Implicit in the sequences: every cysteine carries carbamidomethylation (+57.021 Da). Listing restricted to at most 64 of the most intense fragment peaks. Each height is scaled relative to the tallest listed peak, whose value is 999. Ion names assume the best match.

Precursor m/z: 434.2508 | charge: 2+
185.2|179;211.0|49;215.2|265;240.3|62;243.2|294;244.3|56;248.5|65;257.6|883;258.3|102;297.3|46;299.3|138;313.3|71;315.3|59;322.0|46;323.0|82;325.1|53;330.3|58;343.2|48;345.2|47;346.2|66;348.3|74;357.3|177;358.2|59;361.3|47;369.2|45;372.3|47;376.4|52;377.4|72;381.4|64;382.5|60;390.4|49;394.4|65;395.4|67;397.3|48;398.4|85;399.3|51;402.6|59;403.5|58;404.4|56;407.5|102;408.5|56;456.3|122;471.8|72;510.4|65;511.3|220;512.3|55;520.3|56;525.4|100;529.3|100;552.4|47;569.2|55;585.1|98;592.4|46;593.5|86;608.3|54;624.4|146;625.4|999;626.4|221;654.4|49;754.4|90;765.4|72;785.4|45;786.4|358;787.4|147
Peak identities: 185.2 y1 +R[Label:13C(6)15N(4)], 299.3 y2 +N, 511.3 y4 +VL, 625.4 y5 +N, 754.4 y6 +E, 243.2 b2 +LE, 357.3 b3 +N, 456.3 b4 +V, 395.4 y3-17, 608.3 y5-17, 552.4 b5-17, 215.2 a2, 358.2 b3 13C, 512.3 y4 13C, 626.4 y5 13C
Proposed sequence: LENVLNR[Label:13C(6)15N(4)]
Probability correct: 0.99
Modified residues: a heavy SILAC label on R7
Monoisotopic mass: 866.4849 Da
Error: +2.4 ppm
Cleavages seen: 6 of 6
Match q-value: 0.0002
Protein match: Exocyst complex component 2 (EXOC2, Q96KP1)
Position in protein: 242-248
Protein's organism: Homo sapiens
Precursor neutral mass: 866.487 Da

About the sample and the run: Sample from Homo sapiens. SILAC-labelled (light/medium/heavy) RPE-1 cells lysed in NP40 buffer; GFP nanotrap immunoisolation; pooled beads eluted in LDS buffer; SDS-PAGE separation; LC-MS/MS on LTQ Orbitrap Velos. Sample conditions: strain: RPE-1; material: cell lysate; extract: GFP nanotrap immunoprecipitation; silac channels: GFP (light), GFP-SNX3 (medium), GFP-SNX12 (heavy). The digestion used trypsin. For these measurements the instrument was LTQ Orbitrap Velos and fragmentation was done by CID. Fragments were measured at unit resolution, so match them within 0.5 m/z.